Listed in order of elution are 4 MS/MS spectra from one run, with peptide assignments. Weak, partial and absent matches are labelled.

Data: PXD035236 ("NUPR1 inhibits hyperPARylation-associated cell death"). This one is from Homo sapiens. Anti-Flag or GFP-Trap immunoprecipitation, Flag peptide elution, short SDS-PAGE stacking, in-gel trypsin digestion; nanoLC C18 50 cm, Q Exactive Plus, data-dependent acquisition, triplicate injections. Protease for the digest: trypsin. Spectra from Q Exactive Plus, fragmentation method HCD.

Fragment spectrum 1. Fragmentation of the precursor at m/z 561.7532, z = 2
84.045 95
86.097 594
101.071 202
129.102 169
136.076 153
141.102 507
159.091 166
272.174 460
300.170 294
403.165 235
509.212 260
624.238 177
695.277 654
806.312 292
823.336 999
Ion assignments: 84.045 immonium Q-NH3, 86.097 immonium L/I, 101.071 immonium Q, 159.091 immonium W, 272.174 a2, 300.170 b2, 403.165 y7-H2O^2+, 509.212 y4, 624.238 y5, 695.277 y6, 806.312 y7-NH3, 823.336 y7
Top candidate: LWQADC[Carbamidomethyl]SSR
Est. probability: 0.99
Also possible: n/a

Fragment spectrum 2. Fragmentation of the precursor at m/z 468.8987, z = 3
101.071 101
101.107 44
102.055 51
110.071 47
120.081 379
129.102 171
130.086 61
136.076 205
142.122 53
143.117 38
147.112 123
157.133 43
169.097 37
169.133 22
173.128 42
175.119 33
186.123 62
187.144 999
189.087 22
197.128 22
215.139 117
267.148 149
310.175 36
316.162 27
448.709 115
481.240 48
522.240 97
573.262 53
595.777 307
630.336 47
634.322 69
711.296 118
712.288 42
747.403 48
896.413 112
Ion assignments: 101.107 immonium K, 120.081 immonium F, 129.102 y1-H2O, 130.086 y1-NH3, 136.076 immonium Y, 147.112 y1, 187.144 a2, 197.128 b2-H2O, 215.139 b2, 310.175 y2, 448.709 y7^2+, 481.240 y4, 522.240 y8^2+, 595.777 y9^2+, 711.296 y6, 896.413 y7
Top candidate: TIFFK[Carbamidomethyl]DDGNYK
Est. probability: 0.65
Also possible: another sequence or form (0.35)

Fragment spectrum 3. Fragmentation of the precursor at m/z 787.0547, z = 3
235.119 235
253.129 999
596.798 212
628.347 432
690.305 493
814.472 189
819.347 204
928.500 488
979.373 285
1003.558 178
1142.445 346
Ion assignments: 690.305 y6, 819.347 y7, 979.373 y8, 1003.558 b10, 1142.445 y9
Top candidate: KLAIQAYGASIVYC[Carbamidomethyl]EPSDESR with an M+2 precursor
Est. probability: 0.90
Also possible: n/a

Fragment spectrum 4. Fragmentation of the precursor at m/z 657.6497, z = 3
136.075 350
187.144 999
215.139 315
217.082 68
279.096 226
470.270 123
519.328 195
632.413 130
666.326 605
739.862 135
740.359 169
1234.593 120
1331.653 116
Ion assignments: 136.075 immonium Y, 187.144 a2, 215.139 b2, 279.096 internal YD, 519.328 y4, 632.413 y5, 666.326 y12^2+, 739.862 y13^2+, 740.359 y13^2+ isotope, 1234.593 y11, 1331.653 y12
Top candidate: TLYDFPGN[Deamidated]DAEDLPFKK
Est. probability: 0.85
Also possible: another sequence or form (0.15)